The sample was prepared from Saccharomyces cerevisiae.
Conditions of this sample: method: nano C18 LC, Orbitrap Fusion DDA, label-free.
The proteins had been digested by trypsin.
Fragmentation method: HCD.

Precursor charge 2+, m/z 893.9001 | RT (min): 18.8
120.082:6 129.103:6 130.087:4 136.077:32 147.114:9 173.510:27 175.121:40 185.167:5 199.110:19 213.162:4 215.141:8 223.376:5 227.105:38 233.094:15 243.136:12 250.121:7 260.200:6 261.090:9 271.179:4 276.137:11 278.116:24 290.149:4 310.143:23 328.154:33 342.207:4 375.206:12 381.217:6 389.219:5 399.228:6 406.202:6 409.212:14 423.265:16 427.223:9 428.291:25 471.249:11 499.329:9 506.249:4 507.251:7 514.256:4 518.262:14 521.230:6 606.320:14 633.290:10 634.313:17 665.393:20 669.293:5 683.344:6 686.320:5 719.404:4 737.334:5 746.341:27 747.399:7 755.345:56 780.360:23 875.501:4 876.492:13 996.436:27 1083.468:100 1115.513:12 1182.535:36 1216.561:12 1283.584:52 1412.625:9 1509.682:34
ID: YNPETVSTDFDEVDR
Estimated confidence: 0.99
Modified residues: none
Elemental formula: C76H111N19O31
Precursor mass error: +9.1 ppm
Cleavages seen: 12 of 14
Taxon: Saccharomyces cerevisiae
Residues the ladder does not order: Y1-N2, T8-D9
Matched peaks: y1 +R (175.121), y2 +D (290.149), y3 +V (389.219), y4 +E (518.262), y5 +D (633.290), y6 +F (780.360), y8 +TD (996.436), y9 +S (1083.468), y10 +V (1182.535), y11 +T (1283.584), y12 +E (1412.625), y13 +P (1509.682), y13^2+ (755.345), b2 +YN (278.116), y13-18^2+ (746.341), b2-17 (261.090), b6-18 (686.320), a2 (250.121), int. PE-28 (199.110), int. PE (227.105), int. PET-18 (310.143), int. PET (328.154), int. PETV (427.223), int. PETVS (514.256), immonium F (120.082), immonium Y (136.077)